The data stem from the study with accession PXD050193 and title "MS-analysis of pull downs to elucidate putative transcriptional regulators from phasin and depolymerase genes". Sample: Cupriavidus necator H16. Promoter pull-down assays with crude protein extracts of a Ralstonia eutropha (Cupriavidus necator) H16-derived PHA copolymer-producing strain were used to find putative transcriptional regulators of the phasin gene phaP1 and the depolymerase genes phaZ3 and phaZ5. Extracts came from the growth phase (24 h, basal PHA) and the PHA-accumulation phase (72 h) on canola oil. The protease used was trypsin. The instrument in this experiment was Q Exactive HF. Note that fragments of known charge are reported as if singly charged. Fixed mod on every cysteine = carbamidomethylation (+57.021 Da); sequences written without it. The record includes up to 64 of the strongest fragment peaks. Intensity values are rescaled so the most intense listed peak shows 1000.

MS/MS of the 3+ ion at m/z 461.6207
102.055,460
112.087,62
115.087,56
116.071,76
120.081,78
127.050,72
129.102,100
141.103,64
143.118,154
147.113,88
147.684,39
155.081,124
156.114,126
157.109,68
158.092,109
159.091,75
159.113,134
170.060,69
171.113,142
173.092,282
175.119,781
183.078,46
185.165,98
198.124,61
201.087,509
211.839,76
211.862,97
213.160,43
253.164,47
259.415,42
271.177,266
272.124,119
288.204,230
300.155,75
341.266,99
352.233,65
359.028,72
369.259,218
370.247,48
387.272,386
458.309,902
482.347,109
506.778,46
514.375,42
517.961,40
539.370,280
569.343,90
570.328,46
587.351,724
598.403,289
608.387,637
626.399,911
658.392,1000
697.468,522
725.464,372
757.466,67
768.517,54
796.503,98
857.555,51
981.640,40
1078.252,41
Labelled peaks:
175.119,y1 +R
288.204,y2 +I
387.272,y3 +V
458.309,y4 +A
587.351,y5 +E
658.392,y6 +A
757.466,y7 +V
369.259,b3 +RLV
482.347,b4 +L
539.370,b5 +G
626.399,b6 +S
725.464,b7 +V
796.503,b8 +A
157.109,y1-H2O
158.092,y1-NH3
271.177,y2-NH3
370.247,y3-NH3
569.343,y5-H2O
570.328,y5-NH3
253.164,b2-NH3
352.233,b3-NH3
608.387,b6-H2O
341.266,a3
598.403,a6
697.468,a7
143.118,internal LG-CO
171.113,internal LG
173.092,internal AE-CO
183.078,internal AE-H2O
185.165,internal LV-CO
201.087,internal AE
213.160,internal LV
272.124,internal AEA
300.155,internal VAE
102.055,imm(E)
112.087,imm(R-NH3)
Ranked matches:
  RLVLGSVAEAVIR	near certain
PTMs: none | Chemical formula: C61H111N19O17 | Mass error: -0.2 ppm | Share of listed intensity explained: 85% | Bond coverage: 10 of 12 | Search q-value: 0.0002 | Organism: Cupriavidus necator | Observed mass: 1381.840 Da